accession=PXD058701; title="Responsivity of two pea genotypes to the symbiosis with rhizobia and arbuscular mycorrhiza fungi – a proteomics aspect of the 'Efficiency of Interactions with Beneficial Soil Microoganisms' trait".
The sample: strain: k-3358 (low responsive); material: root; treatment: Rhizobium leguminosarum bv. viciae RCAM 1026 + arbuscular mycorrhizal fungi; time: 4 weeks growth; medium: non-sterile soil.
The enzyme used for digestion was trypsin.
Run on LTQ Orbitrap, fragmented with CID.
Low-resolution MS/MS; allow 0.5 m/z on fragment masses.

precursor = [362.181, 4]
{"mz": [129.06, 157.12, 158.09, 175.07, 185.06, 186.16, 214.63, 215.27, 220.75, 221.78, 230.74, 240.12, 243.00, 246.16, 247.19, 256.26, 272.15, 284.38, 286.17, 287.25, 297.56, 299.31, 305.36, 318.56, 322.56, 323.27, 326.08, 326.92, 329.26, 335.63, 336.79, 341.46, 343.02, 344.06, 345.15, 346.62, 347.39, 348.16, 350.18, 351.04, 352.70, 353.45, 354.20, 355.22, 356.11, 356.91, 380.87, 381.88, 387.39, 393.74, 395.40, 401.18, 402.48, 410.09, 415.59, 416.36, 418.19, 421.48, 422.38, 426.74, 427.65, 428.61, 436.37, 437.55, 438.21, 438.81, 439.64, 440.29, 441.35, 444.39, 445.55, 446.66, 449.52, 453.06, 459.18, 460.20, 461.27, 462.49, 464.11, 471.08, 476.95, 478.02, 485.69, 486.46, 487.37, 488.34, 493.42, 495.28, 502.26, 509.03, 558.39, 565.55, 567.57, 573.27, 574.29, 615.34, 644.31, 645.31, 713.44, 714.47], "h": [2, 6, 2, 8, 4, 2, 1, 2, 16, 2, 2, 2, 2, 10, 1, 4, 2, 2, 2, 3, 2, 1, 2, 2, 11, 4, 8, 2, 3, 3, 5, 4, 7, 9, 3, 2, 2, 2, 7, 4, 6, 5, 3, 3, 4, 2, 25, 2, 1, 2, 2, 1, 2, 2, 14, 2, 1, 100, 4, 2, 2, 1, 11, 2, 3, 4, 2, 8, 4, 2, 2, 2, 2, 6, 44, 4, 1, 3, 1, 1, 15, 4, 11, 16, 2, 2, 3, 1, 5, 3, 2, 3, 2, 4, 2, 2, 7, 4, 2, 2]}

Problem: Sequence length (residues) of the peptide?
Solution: Its length is 12 residues.

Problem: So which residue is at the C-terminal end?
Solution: Arginine [R].

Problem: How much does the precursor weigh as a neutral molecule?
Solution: By the relation M = (m/z − 1.00728) × 4, M is 1444.695 Da.

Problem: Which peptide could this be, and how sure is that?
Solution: ALKEEDYHVDAR
Confidence in the match: 0.99

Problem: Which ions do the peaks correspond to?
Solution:
y1 175.07
b2 185.06
y2 246.16
b6 2+ or y3-NH3 344.06
y6 2+ 380.87
y10 3+ 421.48
y11 3+ 459.18

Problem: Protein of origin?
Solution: Puromycin-sensitive aminopeptidase (KIW84_070865, A0A9D4ZV57, Pisum sativum), residues 164 to 175.

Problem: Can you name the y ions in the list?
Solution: y1, y2, y6, y10 and y11.

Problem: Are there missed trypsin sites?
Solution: The missed-cleavage count is 1, with no cut after K3.